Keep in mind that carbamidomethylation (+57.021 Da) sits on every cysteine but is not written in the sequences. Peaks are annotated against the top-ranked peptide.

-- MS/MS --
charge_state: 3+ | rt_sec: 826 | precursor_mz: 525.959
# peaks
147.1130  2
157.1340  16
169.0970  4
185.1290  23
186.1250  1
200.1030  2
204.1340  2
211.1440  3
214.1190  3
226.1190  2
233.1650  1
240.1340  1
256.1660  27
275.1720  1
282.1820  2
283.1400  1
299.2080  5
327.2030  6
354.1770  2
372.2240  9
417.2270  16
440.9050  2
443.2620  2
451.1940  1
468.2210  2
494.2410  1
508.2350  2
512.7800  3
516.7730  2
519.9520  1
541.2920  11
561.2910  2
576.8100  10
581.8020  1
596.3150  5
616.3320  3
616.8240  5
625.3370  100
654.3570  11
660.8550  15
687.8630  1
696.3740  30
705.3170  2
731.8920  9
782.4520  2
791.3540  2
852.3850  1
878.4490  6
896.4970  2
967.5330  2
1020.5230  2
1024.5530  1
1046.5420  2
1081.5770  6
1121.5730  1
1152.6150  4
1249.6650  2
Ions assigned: {"y1": 147.11, "a2": 157.13, "int. AP": 169.10, "b2": 185.13, "y2-18": 186.13, "y2": 204.13, "int. AAA": 214.12, "int. PAG": 226.12, "int. AAP": 240.13, "b3": 256.17, "y3": 275.17, "int. PNA": 283.14, "a4": 299.21, "b4": 327.20, "int. NAPA": 354.18, "y4": 372.22, "y15(3+)": 440.91, "y5": 443.26, "int. PAGGAN": 468.22, "y11(2+)": 512.78, "prec-18(3+)": 519.95, "y12(2+)": 541.29, "y13(2+)": 576.81, "y14-17(2+)": 616.82, "y14(2+)": 625.34, "y7": 654.36, "y15(2+)": 660.86, "y16-17(2+)": 687.86, "y16(2+)": 696.37, "y17(2+)": 731.89, "y8": 782.45, "y9": 896.50, "y10": 967.53, "y11": 1024.55, "y12": 1081.58, "y13": 1152.62, "y14": 1249.67}
Best hit: LAAAPAGGANKPNAPAGK
How sure: 0.99
Mods: none
Formula: C68H114N22O21
From protein: proline--tRNA ligase (TGME49_219850, S8G8I1)
Residues: 301-318
Species: Toxoplasma gondii
Precursor neutral mass: 1574.855 Da
Residues the ladder does not order: P12-N13

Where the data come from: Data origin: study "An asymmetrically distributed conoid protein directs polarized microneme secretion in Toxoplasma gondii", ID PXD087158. Sample from Toxoplasma gondii ME49. Biotinylated proteins enriched on streptavidin magnetic beads, separated by SDS-PAGE, in-gel reduced, alkylated and trypsin-digested; peptides analysed by LC-MS/MS on Orbitrap Astral and Orbitrap Eclipse. Enzyme: trypsin.